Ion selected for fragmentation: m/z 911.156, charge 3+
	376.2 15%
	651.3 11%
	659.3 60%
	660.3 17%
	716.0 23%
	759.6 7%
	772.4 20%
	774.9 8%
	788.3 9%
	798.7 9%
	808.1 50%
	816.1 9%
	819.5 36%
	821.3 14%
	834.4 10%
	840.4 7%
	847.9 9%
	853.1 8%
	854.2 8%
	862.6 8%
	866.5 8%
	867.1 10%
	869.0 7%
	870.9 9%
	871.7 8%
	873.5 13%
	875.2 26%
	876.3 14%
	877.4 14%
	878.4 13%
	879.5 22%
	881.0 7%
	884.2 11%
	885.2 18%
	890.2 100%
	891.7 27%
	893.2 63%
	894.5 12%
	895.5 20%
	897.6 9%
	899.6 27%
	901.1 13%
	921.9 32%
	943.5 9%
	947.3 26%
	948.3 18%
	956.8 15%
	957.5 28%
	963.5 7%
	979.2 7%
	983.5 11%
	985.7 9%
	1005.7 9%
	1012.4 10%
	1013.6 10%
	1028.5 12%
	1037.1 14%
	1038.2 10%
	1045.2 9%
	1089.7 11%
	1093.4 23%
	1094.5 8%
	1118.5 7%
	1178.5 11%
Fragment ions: 376.2 (y1 +K[TMT6plex]), 659.3 (y3 +PW), 819.5 (y4 +C[Carbamidomethyl]), 890.2 (y5 +A), 947.3 (y6 +G), 1089.7 (b8), 772.4 (b12^2+), 808.1 (b13^2+ +A), 893.2 (b14^2+ +K[Acetyl]), 921.9 (b15^2+ +G), 1037.1 (b17^2+ +AC[Carbamidomethyl]), 651.3 (b10^2+ or y9^2+), 716.0 (y10^2+ or b11^2+), 1178.5 (b19^2+ or y19^2+), 660.3 (y3 iso1), 948.3 (y6 iso1)
Candidates:
  [TMT6plex]-FQVDPSGEIVELAK[Acetyl]GAC[Carbamidomethyl]PWK[TMT6plex], 0.90
Modified residues: a TMT 6/10/11-plex tag on the N-terminus, acetylation on K14, carbamidomethylation on C17 and a TMT 6/10/11-plex tag on K20
Molecular formula: C119[13C]8H197N27[15N]2O35S
Monoisotopic mass: 2730.4457 Da
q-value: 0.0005
Protein match: MYG1 exonuclease (MYG1, Q9HB07)
Position in protein: 254-273
Measured neutral mass: 2730.446 Da
Stretches of unproven order: F1-E8, I9-L12, P18-W19

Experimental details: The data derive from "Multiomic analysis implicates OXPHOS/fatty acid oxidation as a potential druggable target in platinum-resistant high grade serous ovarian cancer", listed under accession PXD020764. Derived from Homo sapiens. Conditions of this sample: material: cells; health: high grade serous ovarian cancer; extract: acetyl-lysine peptide enrichment (acetylome); multiplexed conditions: cell line pairs (platinum-sensitive and resistant), carboplatin 8 h, 24 h or vehicle, plus bridge channel. Proteins were digested with trypsin. The instrument was Orbitrap Fusion, and the fragmentation method was CID. Fragment masses are of low resolution, good to about 0.5 m/z.